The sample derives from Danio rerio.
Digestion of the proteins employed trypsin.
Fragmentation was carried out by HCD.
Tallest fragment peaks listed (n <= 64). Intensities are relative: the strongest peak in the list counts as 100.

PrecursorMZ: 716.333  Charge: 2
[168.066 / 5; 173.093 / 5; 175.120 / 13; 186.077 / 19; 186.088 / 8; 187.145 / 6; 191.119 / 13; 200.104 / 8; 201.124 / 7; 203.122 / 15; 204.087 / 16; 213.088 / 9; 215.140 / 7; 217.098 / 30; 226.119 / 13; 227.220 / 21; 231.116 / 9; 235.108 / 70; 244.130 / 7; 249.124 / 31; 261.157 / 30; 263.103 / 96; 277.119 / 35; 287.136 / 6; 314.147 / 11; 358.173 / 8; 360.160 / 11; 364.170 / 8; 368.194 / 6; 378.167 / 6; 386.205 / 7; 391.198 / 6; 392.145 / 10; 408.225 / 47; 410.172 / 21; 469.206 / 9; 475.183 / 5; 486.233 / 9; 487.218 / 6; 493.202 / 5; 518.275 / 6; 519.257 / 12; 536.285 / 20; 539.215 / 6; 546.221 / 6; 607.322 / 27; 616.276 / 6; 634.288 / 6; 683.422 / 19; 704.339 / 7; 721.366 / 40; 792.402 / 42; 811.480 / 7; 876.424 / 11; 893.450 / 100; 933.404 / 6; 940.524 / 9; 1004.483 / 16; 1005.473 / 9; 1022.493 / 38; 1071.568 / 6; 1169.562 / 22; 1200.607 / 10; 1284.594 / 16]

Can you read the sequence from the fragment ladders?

The 2+ precursor at m/z 716.333 corresponds to a neutral mass of 1430.651 Da.

y series | from C-terminus | start H2O + H+ (19.018):
y2 261.157: +242.139 = maybe E + L/I, or K + N; order not shown
y3 408.225: +147.068 = F
y4 536.285: +128.060 = Q
y5 607.322: +71.037 = A
y6 721.366: +114.044 = N
y7 792.402: +71.036 = A
y8 893.450: +101.048 = T
y9 1022.493: +129.043 = E
y10 1169.562: +147.069 = F
y11 1284.594: +115.032 = D
Intact peptide (MH+) less the final y ion: 147.06 = F

From a start of one proton (1.007), the b ions read from the N-terminal end:
b2 263.103: +262.096 = maybe D + F, or M + M; order not shown
b3 410.172: +147.069 = F
b4 539.215: +129.043 = E

Combined: FDFETANAQF[gap 242.139]. These steps give only the mass of each gap.

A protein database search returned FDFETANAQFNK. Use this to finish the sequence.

NK accounts for the 242.139 gap (calc. 242.138).
Total: 1430.647 Da calculated, 1430.651 Da from the precursor.

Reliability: confident, 99%
Annotation: internal-TA = 173.093 | internal-AN = 186.088 | internal-AQ = 200.104 | a2 = 235.108 | y2-NH3 = 244.130 | internal-FE-CO = 249.124 | y2 = 261.157 | b2 = 263.103 | internal-FE = 277.119 | internal-TAN = 287.136 | internal-NAQ = 314.147 | internal-TANA = 358.173 | internal-FET-H2O = 360.160 | internal-FET = 378.167 | y3-NH3 = 391.198 | internal-DFE = 392.145 | y3 = 408.225 | b3 = 410.172 | y4-H2O = 518.275 | y4-NH3 = 519.257 | y4 = 536.285 | b4 = 539.215 | y5 = 607.322 | y11-NH3(2+) = 634.288 | y6-NH3 = 704.339 | y6 = 721.366 | y7 = 792.402 | y8-NH3 = 876.424 | y8 = 893.450 | y9-H2O = 1004.483 | y9-NH3 = 1005.473 | y9 = 1022.493 | y10 = 1169.562 | y11 = 1284.594